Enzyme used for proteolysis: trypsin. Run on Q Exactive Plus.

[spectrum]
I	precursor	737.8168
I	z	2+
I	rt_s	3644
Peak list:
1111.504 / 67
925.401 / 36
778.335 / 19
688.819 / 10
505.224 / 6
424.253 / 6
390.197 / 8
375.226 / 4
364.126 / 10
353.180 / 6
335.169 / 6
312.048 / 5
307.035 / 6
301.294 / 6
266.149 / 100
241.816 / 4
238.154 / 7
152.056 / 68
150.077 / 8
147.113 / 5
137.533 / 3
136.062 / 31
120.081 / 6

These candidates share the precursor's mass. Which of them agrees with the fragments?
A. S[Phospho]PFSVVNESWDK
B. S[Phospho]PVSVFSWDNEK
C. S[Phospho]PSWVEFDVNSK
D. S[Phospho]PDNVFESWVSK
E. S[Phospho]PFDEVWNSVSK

Best fit: B

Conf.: 0.99
Interpreted peaks:
| m/z | ion |
|---|---|
| 266.149 | b3-H3PO4 |
| 1111.504 | y9 |
| 925.401 | y7 |
| 778.335 | y6 |
| 688.819 | precursor-H3PO4^2 |
| 364.126 | b3 |
| 390.197 | y3 |
| 505.224 | y4 |
| 353.180 | b4-H3PO4 |
| 120.081 | immonium F |
| 147.113 | y1 |